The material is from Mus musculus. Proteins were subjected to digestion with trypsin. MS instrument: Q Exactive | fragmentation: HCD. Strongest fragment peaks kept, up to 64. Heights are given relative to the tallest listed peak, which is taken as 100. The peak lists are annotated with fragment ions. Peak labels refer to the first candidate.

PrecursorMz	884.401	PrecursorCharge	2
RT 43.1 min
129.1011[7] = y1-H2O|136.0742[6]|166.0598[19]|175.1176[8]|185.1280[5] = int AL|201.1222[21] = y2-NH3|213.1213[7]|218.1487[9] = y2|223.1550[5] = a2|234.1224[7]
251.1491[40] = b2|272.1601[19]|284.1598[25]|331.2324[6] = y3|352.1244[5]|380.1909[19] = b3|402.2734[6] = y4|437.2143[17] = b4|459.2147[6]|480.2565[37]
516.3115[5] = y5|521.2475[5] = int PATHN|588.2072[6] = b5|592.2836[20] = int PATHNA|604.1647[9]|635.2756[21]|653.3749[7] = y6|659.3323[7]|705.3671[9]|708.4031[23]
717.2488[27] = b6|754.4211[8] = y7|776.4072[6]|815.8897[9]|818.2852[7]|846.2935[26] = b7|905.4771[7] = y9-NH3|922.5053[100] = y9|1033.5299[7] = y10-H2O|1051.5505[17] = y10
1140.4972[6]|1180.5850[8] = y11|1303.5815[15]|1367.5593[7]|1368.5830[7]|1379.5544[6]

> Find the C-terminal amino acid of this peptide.
K, lysine.

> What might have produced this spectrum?
- IHEGC[Trioxidation]EEPATHNALAK - 90%

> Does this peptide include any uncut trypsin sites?
None.

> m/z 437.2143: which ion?
Ion b4 is the peak at m/z 437.2143: the first 4 residues (IHEG), charge 1+.